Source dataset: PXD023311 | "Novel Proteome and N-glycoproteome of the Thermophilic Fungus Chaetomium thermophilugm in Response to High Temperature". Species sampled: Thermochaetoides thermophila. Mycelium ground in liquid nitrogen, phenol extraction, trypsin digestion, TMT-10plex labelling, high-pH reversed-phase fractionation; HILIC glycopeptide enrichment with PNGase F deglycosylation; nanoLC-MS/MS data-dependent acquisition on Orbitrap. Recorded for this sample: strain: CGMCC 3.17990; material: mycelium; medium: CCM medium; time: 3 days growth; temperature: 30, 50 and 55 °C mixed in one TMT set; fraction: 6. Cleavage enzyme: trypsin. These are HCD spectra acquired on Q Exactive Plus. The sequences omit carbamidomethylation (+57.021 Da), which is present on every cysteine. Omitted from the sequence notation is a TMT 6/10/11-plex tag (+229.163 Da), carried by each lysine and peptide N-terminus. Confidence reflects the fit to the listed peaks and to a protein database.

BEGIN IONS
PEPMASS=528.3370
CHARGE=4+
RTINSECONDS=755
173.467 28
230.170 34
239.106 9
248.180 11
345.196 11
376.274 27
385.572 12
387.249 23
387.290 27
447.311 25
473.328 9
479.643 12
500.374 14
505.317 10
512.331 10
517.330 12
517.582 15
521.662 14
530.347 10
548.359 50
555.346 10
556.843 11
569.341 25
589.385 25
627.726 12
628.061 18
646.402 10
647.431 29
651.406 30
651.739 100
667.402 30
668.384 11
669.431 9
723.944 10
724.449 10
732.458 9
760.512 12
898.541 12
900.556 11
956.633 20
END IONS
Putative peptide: DAKPQRPVIVTAK (confidence 99%)
Molecular formula: C87[13C]12H171N22[15N]3O24
Monoisotopic mass: 2109.3242 Da
Precursor error: -2.5 ppm
Explained intensity: 51%
Backbone bonds with an ion: 8 of 12
Residues the ladder does not order: A2-K3, P4-R6, P7-V8
Peak annotations:
| m/z | ion |
|---|---|
| 230.170 | tag ion |
| 345.196 | b1 |
| 376.274 | y1 |
| 385.572 | b6³⁺ |
| 387.249 | b3²⁺ |
| 447.311 | y2 |
| 521.662 | b10³⁺ |
| 530.347 | y3-H2O |
| 548.359 | y3 |
| 555.346 | b11³⁺ |
| 569.341 | b6-NH3²⁺ |
| 589.385 | y12³⁺ |
| 647.431 | y4 |
| 667.402 | b8-NH3²⁺ |
| 669.431 | y10²⁺ |
| 723.944 | b9-NH3²⁺ |
| 724.449 | b9-NH3²⁺ 13C |
| 732.458 | b9²⁺ |
| 760.512 | y5 |
| 956.633 | y7 |